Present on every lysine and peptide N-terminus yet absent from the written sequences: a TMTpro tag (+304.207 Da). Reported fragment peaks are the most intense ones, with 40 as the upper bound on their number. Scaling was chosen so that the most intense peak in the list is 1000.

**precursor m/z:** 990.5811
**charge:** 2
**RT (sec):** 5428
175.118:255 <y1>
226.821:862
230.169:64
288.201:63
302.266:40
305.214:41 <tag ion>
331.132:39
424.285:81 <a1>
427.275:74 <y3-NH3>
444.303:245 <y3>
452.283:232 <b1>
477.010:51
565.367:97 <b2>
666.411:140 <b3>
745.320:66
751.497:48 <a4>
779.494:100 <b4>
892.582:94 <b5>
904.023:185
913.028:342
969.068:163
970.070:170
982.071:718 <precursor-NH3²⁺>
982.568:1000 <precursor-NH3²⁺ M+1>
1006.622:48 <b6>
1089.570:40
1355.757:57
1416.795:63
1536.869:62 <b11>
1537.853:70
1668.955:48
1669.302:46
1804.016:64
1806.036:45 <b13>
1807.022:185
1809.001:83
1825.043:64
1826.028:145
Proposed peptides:
#1 FITIINNTLSDIRR | firm
PTMs: only the fixed ones
Calculated monoisotopic mass: 1979.1488 Da
Bonds covered: 8 of 13
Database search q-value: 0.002
Measured neutral mass: 1979.148 Da
Order taken from the database: N7-D11, I12-R13

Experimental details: Peptides were generated by digestion with trypsin. Mass spectrometer used: Orbitrap Fusion Lumos.